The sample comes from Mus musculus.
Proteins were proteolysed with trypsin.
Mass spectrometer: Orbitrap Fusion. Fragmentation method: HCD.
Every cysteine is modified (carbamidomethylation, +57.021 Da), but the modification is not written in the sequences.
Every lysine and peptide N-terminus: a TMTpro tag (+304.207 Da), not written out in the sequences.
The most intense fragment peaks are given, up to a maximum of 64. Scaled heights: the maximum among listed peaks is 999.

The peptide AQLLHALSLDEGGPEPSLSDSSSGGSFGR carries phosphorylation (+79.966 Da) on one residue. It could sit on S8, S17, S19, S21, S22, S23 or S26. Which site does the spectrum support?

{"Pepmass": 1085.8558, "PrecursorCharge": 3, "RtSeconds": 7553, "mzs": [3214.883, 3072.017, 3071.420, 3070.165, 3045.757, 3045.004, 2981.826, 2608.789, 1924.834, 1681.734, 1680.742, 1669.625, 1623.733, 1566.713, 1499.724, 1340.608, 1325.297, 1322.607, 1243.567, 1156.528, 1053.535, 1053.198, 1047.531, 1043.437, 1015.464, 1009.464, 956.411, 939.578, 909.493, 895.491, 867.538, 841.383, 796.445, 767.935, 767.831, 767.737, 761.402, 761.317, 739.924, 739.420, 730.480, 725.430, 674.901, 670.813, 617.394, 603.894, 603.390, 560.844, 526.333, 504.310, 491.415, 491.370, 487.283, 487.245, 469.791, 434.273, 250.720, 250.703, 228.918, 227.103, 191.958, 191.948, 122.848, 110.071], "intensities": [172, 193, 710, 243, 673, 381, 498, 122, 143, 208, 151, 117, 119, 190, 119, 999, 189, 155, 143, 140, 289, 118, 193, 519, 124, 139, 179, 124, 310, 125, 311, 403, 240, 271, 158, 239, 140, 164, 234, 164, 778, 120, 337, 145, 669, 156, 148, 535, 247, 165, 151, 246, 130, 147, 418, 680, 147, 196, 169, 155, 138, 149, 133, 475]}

The modification is assigned to S8: AQLLHALS(+79.97)LDEGGPEPSLSDSSSGGSFGR. Take y14 at 1340.608, y16 at 1566.713 and y18 at 1680.742: this evidence fits S8 and not S17. Checked against y11 at 1043.437, y14 at 1340.608 and y16 at 1566.713: S8 fits, no fit for S19. With the modification on S8 there is a fit to y9 at 841.383, y11 at 1043.437 and y14 at 1340.608; with it on S21 there is not.

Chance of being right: 99%
Assigned peaks:
841.383 y9
956.411 y10
1043.437 y11
1156.528 y12
1243.567 y13
1340.608 y14
670.813 y14++
1566.713 y16
1623.733 y17
1680.742 y18
1924.834 y20
504.310 b2
617.394 b3
730.480 b4
867.538 b5
434.273 b5++
469.791 b6++
526.333 b7++
1322.607 y14-H2O
487.283 b2-NH3
560.844 b8-H3PO4++
674.901 b10-H3PO4++
739.420 b11-H3PO4++
767.935 b12-H3PO4++
796.445 b13-H3PO4++
909.493 b15-H3PO4++
1053.198 prec-H3PO4+++
227.103 int(PE)
110.071 Imm-H
739.924 b11-H3PO4++ isotope
1053.535 prec-H3PO4+++ isotope
1681.734 y18 isotope